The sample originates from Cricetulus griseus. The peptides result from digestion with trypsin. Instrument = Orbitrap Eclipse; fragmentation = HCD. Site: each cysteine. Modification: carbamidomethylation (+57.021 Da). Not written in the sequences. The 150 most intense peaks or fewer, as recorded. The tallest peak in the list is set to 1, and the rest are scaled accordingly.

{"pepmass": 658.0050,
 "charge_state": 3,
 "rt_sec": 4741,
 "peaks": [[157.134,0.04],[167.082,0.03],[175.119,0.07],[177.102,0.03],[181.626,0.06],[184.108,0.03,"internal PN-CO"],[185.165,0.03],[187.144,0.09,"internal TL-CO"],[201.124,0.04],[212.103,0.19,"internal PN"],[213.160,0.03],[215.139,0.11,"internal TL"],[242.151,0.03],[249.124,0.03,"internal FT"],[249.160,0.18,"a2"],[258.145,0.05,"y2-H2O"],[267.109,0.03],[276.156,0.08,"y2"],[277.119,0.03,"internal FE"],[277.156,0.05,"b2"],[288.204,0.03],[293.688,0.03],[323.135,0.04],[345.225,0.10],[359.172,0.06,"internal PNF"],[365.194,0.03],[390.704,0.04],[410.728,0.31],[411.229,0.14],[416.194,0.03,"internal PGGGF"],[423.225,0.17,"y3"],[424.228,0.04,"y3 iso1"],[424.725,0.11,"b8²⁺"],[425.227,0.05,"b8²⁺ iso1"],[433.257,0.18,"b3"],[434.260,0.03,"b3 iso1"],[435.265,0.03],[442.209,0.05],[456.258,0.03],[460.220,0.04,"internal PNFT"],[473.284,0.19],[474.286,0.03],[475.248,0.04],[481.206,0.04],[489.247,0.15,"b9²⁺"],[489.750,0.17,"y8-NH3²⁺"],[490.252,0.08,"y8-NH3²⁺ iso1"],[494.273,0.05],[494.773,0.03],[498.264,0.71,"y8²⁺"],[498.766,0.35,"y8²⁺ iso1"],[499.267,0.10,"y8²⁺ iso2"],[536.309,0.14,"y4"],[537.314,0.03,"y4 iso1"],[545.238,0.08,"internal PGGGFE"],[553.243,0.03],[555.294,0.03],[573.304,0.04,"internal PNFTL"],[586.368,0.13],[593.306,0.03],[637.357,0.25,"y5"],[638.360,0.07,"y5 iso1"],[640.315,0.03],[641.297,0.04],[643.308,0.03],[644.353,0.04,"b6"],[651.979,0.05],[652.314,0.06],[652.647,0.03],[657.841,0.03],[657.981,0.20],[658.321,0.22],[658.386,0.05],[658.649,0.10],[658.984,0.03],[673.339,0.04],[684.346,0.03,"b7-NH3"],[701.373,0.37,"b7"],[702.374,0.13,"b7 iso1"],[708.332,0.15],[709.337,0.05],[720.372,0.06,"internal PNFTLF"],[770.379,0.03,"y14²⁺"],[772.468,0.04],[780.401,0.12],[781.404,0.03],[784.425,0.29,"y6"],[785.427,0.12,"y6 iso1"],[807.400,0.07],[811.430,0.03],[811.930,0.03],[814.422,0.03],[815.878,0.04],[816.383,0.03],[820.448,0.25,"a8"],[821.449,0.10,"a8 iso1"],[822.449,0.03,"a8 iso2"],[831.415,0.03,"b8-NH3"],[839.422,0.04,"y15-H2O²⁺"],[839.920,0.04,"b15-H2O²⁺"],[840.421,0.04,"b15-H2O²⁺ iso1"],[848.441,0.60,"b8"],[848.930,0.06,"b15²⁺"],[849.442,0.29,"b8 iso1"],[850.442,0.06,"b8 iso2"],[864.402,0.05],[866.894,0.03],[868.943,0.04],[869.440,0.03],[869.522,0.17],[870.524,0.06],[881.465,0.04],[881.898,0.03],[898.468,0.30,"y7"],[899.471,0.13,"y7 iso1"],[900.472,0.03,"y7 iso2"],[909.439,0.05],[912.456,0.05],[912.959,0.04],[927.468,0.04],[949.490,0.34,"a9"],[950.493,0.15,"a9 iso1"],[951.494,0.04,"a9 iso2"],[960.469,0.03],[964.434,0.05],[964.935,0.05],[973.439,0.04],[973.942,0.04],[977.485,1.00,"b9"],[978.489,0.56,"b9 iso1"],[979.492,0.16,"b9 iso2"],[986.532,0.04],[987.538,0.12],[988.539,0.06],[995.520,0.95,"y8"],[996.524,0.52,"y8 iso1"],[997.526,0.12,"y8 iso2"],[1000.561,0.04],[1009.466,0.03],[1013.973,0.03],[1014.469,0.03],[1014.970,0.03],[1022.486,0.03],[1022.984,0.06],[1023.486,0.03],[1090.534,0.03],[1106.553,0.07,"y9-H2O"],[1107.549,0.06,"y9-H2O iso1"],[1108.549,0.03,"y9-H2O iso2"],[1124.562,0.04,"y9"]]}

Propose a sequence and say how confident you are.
{"YIRPGGGFEPNFTLFEK": 0.99}

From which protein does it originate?
Glutathione peroxidase (Gpx1, A0A9J7CH67), residues 96 to 112 (not unique: other genes encoding it, 2).